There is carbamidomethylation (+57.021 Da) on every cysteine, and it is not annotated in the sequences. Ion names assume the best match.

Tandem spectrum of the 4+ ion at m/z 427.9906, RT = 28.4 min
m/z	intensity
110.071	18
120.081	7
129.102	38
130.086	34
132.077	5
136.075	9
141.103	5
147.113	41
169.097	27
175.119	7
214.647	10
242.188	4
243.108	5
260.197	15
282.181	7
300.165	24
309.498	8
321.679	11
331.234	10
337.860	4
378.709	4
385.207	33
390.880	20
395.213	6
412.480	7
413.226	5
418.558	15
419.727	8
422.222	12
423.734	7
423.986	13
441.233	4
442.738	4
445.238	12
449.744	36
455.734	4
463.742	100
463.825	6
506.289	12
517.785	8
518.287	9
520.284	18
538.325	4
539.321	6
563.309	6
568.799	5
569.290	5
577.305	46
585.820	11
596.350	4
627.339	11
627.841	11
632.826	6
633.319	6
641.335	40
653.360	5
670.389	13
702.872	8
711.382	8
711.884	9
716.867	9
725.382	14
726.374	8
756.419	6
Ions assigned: 147.113 -> y1+ +K, 260.197 -> y2+ +L, 331.234 -> y3+ +A, 214.647 -> y4++ +P, 670.389 -> y6+ +NQ, 518.287 -> y13+++, 321.679 -> b5++, 395.213 -> b6++ +F, 463.742 -> b7++ +H, 309.498 -> b7+++, 520.284 -> b8++ +I, 577.305 -> b9++ +N, 641.335 -> b10++ +Q, 725.382 -> b12++ +PA, 129.102 -> y1-H2O+, 130.086 -> y1-NH3+, 242.188 -> y2-H2O+, 539.321 -> y5-NH3+, 653.360 -> y6-NH3+, 632.826 -> b10-NH3++, 716.867 -> b12-NH3++, 423.734 -> parent-NH3++++, 141.103 -> int. PA-CO, 169.097 -> int. PA, 243.108 -> int. NQ, 282.181 -> int. PAL, 441.233 -> int. RFH, 110.071 -> imm H, 120.081 -> imm F, 423.986 -> parent-NH3++++ M+1
Top candidate: RMPTRFHINQPALK [99%]
Elemental formula: C76H125N25O18S; Calculated mass: 1707.9355 Da; Precursor mass error: -1.3 ppm; Matched intensity: 61%; Cleavages seen: 10 of 13; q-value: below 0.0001

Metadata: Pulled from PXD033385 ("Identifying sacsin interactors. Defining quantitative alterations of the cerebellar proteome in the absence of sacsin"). Organisms in this study: Homo sapiens and Mus musculus. Experimental condition: strain: C57BL/6; material: cerebellum; genotype: wild type; extract: whole tissue lysate (8 M urea); method: Orbitrap Exploris 480. Cleaved with trypsin. The spectra were recorded with HCD fragmentation.